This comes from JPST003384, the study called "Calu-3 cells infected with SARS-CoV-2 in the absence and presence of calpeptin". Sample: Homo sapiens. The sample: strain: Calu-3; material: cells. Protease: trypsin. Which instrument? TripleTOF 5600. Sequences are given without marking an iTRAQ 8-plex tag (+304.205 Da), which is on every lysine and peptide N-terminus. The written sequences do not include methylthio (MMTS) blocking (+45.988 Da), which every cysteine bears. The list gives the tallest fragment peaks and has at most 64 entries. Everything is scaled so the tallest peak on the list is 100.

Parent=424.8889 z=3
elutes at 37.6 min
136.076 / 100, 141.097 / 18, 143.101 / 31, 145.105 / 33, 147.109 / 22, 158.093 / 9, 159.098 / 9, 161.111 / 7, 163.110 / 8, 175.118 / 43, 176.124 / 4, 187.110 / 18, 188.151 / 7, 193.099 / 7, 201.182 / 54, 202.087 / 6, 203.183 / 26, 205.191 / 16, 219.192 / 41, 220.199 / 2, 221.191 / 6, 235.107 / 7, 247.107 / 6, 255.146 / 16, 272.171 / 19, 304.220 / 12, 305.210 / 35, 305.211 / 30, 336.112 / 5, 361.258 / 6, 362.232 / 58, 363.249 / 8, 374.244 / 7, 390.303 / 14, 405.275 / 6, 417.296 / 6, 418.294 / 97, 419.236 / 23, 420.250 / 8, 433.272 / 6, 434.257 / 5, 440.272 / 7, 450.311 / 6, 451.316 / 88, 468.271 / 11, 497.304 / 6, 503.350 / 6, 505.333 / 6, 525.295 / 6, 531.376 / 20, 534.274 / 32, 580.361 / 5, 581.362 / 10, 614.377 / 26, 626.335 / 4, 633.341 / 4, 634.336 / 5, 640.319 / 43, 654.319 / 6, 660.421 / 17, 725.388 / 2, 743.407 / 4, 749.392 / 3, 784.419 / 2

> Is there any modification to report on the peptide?
None to report.

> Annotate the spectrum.
175.12 y1 +R, 272.17 y2 +P, 419.24 y3 +F, 534.27 y4 +D, 633.34 y5 +V, 362.23 b1 +G, 525.30 b2 +Y, 640.32 b3 +D, 158.09 y1-NH3, 255.15 y2-NH3, 497.30 a2, 136.08 imm(Y), 305.21 intact tag

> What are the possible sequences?
GYDVDFPR
Reliability: 99%

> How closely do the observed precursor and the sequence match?
With a calculated m/z of 424.8890, the error comes to -0.3 ppm.

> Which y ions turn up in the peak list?
y1, y2, y3, y4 and y5.

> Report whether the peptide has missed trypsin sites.
Missed sites: 0.

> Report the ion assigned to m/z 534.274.
m/z 534.274, ion y4, the last 4 residues (DFPR), charge 1+.